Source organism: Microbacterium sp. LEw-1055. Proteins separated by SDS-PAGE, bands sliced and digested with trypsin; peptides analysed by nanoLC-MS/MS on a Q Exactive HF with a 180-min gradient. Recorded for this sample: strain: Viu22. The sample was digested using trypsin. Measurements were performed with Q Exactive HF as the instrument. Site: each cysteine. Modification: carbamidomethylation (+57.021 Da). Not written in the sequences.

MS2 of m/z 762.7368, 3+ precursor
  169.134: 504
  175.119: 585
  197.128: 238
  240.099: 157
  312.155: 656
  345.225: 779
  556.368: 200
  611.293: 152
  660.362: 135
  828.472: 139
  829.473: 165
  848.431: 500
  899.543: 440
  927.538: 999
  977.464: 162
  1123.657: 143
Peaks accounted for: 175.119 [y1 +R], 345.225 [y3 +GL], 660.362 [y6 +TVD], 848.431 [y8 +GM], 977.464 [y9 +E], 828.472 [b8], 927.538 [b9 +V], 1123.657 [b11 +PV], 899.543 [a9], 169.134 [PV-CO internal], 197.128 [PV internal], 312.155 [PVD internal]
Matches:
* LAGYRPVAVPVDAEGMTVDGLR - low, 50%
* LGGYRAIPVPVDAEGMTVDGLR - low, 40%
Another sequence also explains some of the peaks.
Neutral mass: 2285.189 Da